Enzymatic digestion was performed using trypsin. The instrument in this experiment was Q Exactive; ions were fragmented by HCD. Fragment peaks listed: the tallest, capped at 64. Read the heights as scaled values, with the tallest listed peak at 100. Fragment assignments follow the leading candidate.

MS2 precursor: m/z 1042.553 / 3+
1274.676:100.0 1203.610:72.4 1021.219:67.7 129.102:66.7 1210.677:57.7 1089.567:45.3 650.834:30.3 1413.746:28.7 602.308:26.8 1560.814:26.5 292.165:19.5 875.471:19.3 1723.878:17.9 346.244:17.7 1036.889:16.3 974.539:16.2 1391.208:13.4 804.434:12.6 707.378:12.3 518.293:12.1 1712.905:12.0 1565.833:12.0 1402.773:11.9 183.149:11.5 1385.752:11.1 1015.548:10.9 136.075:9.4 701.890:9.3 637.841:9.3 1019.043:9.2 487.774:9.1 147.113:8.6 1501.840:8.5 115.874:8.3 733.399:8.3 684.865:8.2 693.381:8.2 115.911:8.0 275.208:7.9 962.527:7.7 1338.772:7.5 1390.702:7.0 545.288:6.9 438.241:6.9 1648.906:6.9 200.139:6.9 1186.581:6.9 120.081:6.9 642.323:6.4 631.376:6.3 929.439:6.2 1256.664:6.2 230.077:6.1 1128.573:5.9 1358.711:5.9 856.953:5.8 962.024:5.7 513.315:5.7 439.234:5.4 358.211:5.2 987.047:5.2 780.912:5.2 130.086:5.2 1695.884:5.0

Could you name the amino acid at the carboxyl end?
Lysine, symbol K.

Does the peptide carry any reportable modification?
Yes. What should be reported: oxidation on M22.

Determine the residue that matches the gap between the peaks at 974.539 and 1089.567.
The spacing comes out at 115.028. That corresponds to aspartate (D), residue mass 115.027.

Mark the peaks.
147.113 y1 +K | 275.208 y2 +K | 346.244 y3 +A | 518.293 y5 +GD | 631.376 y6 +L | 962.527 y9 +AM[Oxidation]L | 1274.676 y12 +PNT | 637.841 y12^2 | 1402.773 y13 +K | 701.890 y13^2 | 1565.833 y14 +Y | 1712.905 y15 +F | 856.953 y15^2 | 962.024 y17^2 +PI | 1019.043 y18^2 +N | 513.315 b5 | 733.399 b7 +GY | 804.434 b8 +A | 875.471 b9 +A | 438.241 b9^2 | 974.539 b10 +V | 487.774 b10^2 | 1089.567 b11 +D | 545.288 b11^2 | 1203.610 b12 +N | 602.308 b12^2 | 650.834 b13^2 +P | 1413.746 b14 +I | 707.378 b14^2 | 1560.814 b15 +F | 780.912 b15^2 | 1723.878 b16 +Y | 1390.702 b26^2 | 129.102 y1-H2O | 130.086 y1-NH3 | 1210.677 y12-CH4SO | 1256.664 y12-H2O | 1338.772 y13-CH4SO | 1385.752 y13-NH3 | 693.381 y13-NH3^2 | 1501.840 y14-CH4SO | 1648.906 y15-CH4SO | 1695.884 y15-NH3 | 987.047 y18-CH4SO^2 | 1186.581 b12-NH3 | 642.323 b13-NH3^2 | 1021.219 prec-CH4SO^3 | 200.139 internal AK | 230.077 internal DN | 292.165 internal YK | 358.211 internal PIF | 439.234 internal FYK | 120.081 F immonium | 136.075 Y immonium | 1391.208 b26^2 13C

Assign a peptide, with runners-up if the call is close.
1. RSLGVGYAAVDNPIFYKPNTAM[Oxidation]LLGDAKK - 0.99